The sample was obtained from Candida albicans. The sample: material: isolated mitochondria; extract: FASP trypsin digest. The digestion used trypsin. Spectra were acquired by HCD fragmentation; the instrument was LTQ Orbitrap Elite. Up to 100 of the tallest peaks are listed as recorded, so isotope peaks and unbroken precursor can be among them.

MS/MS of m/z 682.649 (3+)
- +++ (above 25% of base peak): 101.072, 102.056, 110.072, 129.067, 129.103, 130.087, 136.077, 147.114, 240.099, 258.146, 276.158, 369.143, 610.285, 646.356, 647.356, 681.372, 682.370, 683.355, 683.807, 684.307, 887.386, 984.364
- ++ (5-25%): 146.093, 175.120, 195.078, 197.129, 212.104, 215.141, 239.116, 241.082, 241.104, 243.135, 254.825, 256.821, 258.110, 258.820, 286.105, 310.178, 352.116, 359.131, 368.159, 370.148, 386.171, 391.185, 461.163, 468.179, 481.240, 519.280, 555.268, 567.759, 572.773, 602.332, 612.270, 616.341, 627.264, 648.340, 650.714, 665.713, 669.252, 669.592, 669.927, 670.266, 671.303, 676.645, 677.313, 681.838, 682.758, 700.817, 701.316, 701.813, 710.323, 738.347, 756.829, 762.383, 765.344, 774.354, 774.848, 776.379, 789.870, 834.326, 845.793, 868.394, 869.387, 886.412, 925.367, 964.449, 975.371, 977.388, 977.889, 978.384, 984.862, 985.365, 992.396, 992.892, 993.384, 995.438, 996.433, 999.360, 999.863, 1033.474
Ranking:
1. QQELEQEQEQEQKDEK | 98%
Mods: none | Molecular formula: C82H132N24O37 | Calculated monoisotopic mass: 2044.9185 Da | Bond coverage: 8 of 15 | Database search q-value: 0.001 | Source protein: General negative regulator of transcription subunit 1 (CDC39, A0A1D8PQD2) | Protein positions: 1685-1700 | Protein's organism: Candida albicans
Peak assignments: a1 101.072, imm. E 102.056, y1-18 129.103, y1-17 130.087, y1 147.114, b2-18 239.116, b2-17 240.099, b2-17 M+1 241.104, y2-18 258.146, y2 276.158, b3-18 368.159, b3-17 369.143, b3-17 M+1 370.148, b3 386.171, y3 391.185, b4-18 481.240, y4 519.280, y9-17(2+) 572.773, b5-18 610.285, prec-18(3+) 676.645, y11-18(2+) 700.817, y11-17(2+) 701.316, y11-17(2+) M+1 701.813, b6-18 738.347, y12-18(2+) 765.344, y12(2+) 774.354, y6 776.379, y7-18 886.412, b8-18 995.438, b8-17 996.433, y8 1033.474